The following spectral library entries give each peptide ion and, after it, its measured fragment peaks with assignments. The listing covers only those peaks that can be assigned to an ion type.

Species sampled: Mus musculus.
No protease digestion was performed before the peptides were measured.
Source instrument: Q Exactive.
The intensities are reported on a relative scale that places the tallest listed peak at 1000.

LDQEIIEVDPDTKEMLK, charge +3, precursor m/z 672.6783
101.071 143 <immonium Q>
102.056 88 <immonium E>
129.102 316 <y1-H2O>
147.113 119 <y1>
201.123 168 <a2>
215.139 113 <internal EI-CO>
229.118 257 <b2>
243.134 198 <internal EI>
244.093 280 <internal DQ>
258.108 87 <internal QE>
355.125 126 <internal DQE-H2O>
373.135 226 <internal DQE>
486.220 182 <b4>
749.425 108 <y6>
961.500 1000 <y8>
1076.531 310 <y9>
1175.593 245 <y10>
1304.644 337 <y11>
1417.721 543 <y12>
1530.808 220 <y13>
1659.845 193 <y14>
1769.892 151 <y15-H2O>
1787.927 182 <y15>
1902.933 233 <y16>
2016.018 105 <parent>
ID confidence: very strong

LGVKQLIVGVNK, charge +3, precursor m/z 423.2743
129.102 852 <y1-H2O>
130.086 61 <y1-NH3>
147.112 114 <y1>
157.096 76 <internal GV>
171.112 76 <b2>
244.128 108 <y2-NH3>
256.164 62 <internal VGV>
261.154 479 <y2>
417.243 738 <y4>
516.312 1000 <y5>
526.333 264 <b5>
577.860 63 <y11++>
611.420 631 <a6>
622.390 69 <b6-NH3>
629.389 87 <y6>
639.417 943 <b6>
724.501 271 <a7>
752.496 233 <b7>
ID confidence: very strong

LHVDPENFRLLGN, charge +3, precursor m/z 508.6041
102.055 464 <immonium E>
110.071 523 <immonium H>
120.081 939 <immonium F>
133.060 580 <y1>
173.055 554 <y2-NH3>
190.081 299 <y2>
199.180 282 <internal LL-CO>
223.155 171 <a2>
227.174 191 <internal LL>
251.149 1000 <b2>
350.217 295 <b3>
465.244 616 <b4>
562.297 189 <b5>
572.346 187 <y5>
719.417 195 <y6>
816.428 225 <y7-NH3>
833.459 322 <y7>
1108.542 308 <b9>
1221.636 399 <b10>
ID confidence: very strong